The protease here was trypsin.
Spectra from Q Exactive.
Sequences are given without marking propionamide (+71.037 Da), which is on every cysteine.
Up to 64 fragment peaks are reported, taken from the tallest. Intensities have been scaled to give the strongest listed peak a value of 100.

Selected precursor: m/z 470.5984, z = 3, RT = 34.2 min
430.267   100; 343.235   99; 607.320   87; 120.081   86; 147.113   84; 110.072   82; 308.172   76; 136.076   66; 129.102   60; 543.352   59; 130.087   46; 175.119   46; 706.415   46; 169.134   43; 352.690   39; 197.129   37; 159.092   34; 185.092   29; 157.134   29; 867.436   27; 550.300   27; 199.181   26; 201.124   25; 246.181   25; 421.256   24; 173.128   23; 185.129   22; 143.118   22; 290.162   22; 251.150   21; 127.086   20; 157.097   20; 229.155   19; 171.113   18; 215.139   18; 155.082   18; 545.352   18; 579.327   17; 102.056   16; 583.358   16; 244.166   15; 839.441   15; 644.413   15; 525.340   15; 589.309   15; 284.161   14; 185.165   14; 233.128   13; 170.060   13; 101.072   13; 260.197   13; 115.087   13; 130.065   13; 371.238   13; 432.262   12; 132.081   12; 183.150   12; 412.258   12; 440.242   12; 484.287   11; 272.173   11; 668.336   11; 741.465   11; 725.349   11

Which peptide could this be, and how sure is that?
1. GLHLEGPYLSPVK (high, 99%)

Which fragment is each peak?
m/z 102.056: E immonium
m/z 110.072: H immonium
m/z 127.086: internal GP-CO
m/z 129.102: y1-H2O
m/z 130.087: y1-NH3
m/z 136.076: Y immonium
m/z 143.118: a2
m/z 147.113: y1
m/z 155.082: internal GP
m/z 157.097: internal SP-CO
m/z 169.134: internal PV-CO
m/z 171.113: b2
m/z 173.128: internal LS-CO
m/z 185.092: internal SP
m/z 197.129: internal PV
m/z 201.124: internal LS
m/z 229.155: y2-NH3
m/z 246.181: y2
m/z 251.150: internal LH
m/z 284.161: internal SPV
m/z 290.162: b3-H2O
m/z 308.172: b3
m/z 343.235: y3
m/z 352.690: b7++
m/z 412.258: y4-H2O
m/z 421.256: b4
m/z 430.267: y4
m/z 525.340: y5-H2O
m/z 543.352: y5
m/z 550.300: b5
m/z 579.327: a6
m/z 589.309: b6-H2O
m/z 607.320: b6
m/z 706.415: y6
m/z 839.441: a8
m/z 867.436: b8

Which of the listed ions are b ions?
b2, b3, b4, b5, b6, b7 and b8.